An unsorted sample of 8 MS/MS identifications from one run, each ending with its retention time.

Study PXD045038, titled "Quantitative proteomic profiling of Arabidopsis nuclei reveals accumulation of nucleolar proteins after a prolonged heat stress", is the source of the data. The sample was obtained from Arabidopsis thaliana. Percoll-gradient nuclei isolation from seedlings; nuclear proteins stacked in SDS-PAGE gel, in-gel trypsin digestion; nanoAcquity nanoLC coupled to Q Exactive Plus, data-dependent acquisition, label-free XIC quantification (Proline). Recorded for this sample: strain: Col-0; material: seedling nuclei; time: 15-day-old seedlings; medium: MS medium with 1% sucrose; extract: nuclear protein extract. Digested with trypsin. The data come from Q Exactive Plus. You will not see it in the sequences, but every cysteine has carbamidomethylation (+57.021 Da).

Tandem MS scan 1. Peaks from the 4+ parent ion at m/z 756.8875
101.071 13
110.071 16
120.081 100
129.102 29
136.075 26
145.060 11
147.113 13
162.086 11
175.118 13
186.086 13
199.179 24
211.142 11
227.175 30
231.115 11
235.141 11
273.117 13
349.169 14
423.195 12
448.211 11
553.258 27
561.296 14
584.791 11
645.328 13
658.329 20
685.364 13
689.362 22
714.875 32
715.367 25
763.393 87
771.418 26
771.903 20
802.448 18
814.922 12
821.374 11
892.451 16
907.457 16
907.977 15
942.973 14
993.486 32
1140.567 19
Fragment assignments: 147.113 is y1 | 349.169 is y3 | 553.258 is y5 | 763.393 is y7 | 892.451 is y8 | 993.486 is y9 | 1140.567 is y10 | 423.195 is b4 | 821.374 is b10 | 584.791 is b13²⁺ | 658.329 is b14²⁺ | 714.875 is b15²⁺ | 771.418 is b16²⁺ | 814.922 is b17²⁺ | 907.457 is b19²⁺ | 942.973 is b20²⁺ | 129.102 is y1-H2O | 145.060 is a2 | 186.086 is int. GQ | 199.179 is int. LL-CO | 211.142 is int. PI | 227.175 is int. LL | 273.117 is int. SGQ | 101.071 is imm Q | 110.071 is imm H | 120.081 is imm F
Candidates, best first:
#1 GDIHGAGAAAPHLFLLSGQAFTEPIGFSDK - 99%
tR = 57.4 min

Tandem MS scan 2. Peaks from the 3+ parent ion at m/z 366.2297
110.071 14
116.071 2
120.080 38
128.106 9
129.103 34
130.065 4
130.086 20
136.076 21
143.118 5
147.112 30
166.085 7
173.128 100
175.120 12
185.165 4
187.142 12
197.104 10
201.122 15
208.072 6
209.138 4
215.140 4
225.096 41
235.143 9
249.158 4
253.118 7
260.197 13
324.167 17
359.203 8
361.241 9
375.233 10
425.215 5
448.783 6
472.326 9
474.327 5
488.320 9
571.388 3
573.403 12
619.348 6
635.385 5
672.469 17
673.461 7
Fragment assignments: 147.112 is y1 | 260.197 is y2 | 361.241 is y3 | 474.327 is y4 | 573.403 is y5 | 672.469 is y6 | 448.783 is y8²⁺ | 201.122 is b2 | 425.215 is b4 | 129.103 is y1-H2O | 130.086 is y1-NH3 | 173.128 is a2 | 187.142 is int. IT-CO | 197.104 is int. SH-CO | 215.140 is int. IT | 225.096 is int. SH | 324.167 is int. SHV | 110.071 is imm H
Candidates, best first:
#1 SISHVVITLK - 99%
tR = 26.4 min

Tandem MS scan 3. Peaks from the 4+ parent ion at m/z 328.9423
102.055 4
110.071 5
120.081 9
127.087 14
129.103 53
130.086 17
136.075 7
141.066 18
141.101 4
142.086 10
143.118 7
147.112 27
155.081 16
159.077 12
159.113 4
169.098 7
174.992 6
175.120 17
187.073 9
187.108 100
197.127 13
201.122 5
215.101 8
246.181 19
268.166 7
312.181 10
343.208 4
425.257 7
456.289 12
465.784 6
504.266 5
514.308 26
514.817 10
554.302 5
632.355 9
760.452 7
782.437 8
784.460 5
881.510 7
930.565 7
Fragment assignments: 147.112 is y1 | 246.181 is y2 | 504.266 is y4 | 632.355 is y5 | 760.452 is y6 | 930.565 is y8 | 465.784 is y8²⁺ | 514.308 is y9²⁺ | 343.208 is y9³⁺ | 187.073 is b2 | 129.103 is y1-H2O | 130.086 is y1-NH3 | 159.077 is a2 | 268.166 is int. PGL | 102.055 is imm E
Candidates, best first:
#1 ADVPGLKKEEVK - 99%
tR = 13.4 min

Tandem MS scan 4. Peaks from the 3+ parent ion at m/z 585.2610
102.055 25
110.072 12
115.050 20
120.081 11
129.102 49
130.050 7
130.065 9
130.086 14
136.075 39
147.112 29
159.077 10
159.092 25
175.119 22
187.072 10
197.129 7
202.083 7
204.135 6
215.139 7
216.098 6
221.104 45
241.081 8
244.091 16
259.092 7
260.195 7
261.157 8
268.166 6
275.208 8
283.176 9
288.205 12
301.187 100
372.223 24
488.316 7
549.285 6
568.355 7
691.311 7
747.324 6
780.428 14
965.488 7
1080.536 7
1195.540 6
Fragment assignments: 147.112 is y1 | 275.208 is y2 | 488.316 is y4 | 780.428 is y6 | 965.488 is y9 | 1080.536 is y10 | 1195.540 is y11 | 691.311 is y12²⁺ | 115.050 is b2 | 244.091 is b3 | 129.102 is y1-H2O | 130.086 is y1-NH3 | 747.324 is y13-NH3²⁺ | 216.098 is a3 | 102.055 is imm E | 136.075 is imm Y | 159.092 is imm W
Candidates, best first:
#1 GGEEWDDGGAYENVKK - 99%
tR = 17.9 min

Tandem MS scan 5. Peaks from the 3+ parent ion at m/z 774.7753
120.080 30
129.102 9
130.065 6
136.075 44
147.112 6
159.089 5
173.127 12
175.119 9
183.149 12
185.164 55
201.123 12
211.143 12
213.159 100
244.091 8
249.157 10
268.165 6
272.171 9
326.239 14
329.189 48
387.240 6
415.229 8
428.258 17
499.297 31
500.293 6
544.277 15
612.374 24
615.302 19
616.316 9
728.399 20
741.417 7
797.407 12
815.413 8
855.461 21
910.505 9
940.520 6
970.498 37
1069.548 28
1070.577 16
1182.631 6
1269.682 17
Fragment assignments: 175.119 is y1 | 272.171 is y2 | 329.189 is y3 | 428.258 is y4 | 499.297 is y5 | 612.374 is y6 | 741.417 is y7 | 855.461 is y8 | 970.498 is y9 | 1069.548 is y10 | 1182.631 is y11 | 1269.682 is y12 | 213.159 is b2 | 326.239 is b3 | 185.164 is a2 | 173.127 is int. IS-CO | 183.149 is int. IP-CO | 201.123 is int. IS | 211.143 is int. IP | 244.091 is int. NE | 268.165 is int. PLG | 415.229 is int. PLGF | 120.080 is imm F
Candidates, best first:
#1 VLIPLGFEAISIVDNELAVGPR - 99%
tR = 82.7 min

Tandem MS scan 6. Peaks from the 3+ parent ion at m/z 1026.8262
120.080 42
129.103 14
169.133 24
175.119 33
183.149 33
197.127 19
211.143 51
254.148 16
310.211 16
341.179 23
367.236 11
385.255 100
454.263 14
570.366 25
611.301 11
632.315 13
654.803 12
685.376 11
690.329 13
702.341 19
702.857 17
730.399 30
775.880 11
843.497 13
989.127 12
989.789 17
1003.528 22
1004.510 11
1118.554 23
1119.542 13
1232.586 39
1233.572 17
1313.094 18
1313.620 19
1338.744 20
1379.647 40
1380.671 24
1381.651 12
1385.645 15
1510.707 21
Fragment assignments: 175.119 is y1 | 385.255 is y3 | 570.366 is y5 | 730.399 is y6 | 843.497 is y7 | 1003.528 is y8 | 1118.554 is y9 | 1232.586 is y10 | 1379.647 is y11 | 690.329 is y11²⁺ | 1510.707 is y12 | 1313.094 is y22²⁺ | 989.127 is y26³⁺ | 211.143 is b2 | 310.211 is b3 | 367.236 is b4 | 454.263 is b5 | 632.315 is b12²⁺ | 702.341 is b14-H2O²⁺ | 775.880 is b15-H2O²⁺ | 183.149 is a2 | 169.133 is int. PV-CO | 197.127 is int. PV | 254.148 is int. PVG | 341.179 is int. PVGS | 120.080 is imm F
Candidates, best first:
#1 IPVGSPFDHLEAASFMFNDCLCGKPLR - 99%
tR = 58.9 min

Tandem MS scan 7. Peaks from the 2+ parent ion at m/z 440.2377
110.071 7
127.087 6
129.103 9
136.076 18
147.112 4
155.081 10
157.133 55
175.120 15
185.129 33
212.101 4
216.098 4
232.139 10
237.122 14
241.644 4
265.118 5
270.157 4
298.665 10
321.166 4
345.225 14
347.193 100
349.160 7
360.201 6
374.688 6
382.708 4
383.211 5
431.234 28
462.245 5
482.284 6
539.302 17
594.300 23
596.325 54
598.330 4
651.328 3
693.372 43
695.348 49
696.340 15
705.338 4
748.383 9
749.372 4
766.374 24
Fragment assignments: 175.120 is y1 | 360.201 is y3 | 431.234 is y4 | 594.300 is y5 | 695.348 is y6 | 185.129 is b2 | 748.383 is y7-H2O | 374.688 is y7-H2O²⁺ | 157.133 is a2 | 237.122 is int. TY-CO | 265.118 is int. TY | 136.076 is imm Y
Candidates, best first:
#1 IATYANAR - 99%
Probable second peptide in the scan: LAPGGHLGR/2 at m/z 439.25, with 232.139 is y2 | 345.225 is y3 | 482.284 is y4 | 539.302 is y5 | 596.325 is y6
tR = 12.4 min

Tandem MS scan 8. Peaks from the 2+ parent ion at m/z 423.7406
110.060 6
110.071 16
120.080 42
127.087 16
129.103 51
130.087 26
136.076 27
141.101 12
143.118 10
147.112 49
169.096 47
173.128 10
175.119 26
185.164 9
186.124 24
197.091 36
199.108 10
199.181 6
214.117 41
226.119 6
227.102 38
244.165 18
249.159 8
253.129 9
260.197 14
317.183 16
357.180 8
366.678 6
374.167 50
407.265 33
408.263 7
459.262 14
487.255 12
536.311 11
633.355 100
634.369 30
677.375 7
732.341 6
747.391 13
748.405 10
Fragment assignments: 147.112 is y1 | 260.197 is y2 | 407.265 is y3 | 536.311 is y4 | 633.355 is y5 | 317.183 is y5²⁺ | 747.391 is y6 | 214.117 is b2 | 129.103 is y1-H2O | 130.087 is y1-NH3 | 197.091 is b2-NH3 | 186.124 is a2 | 199.108 is int. PE-CO | 227.102 is int. PE | 374.167 is int. PEF | 487.255 is int. PEFL | 120.080 is imm F
Candidates, best first:
#1 VNPEFLK - 99%
tR = 22.7 min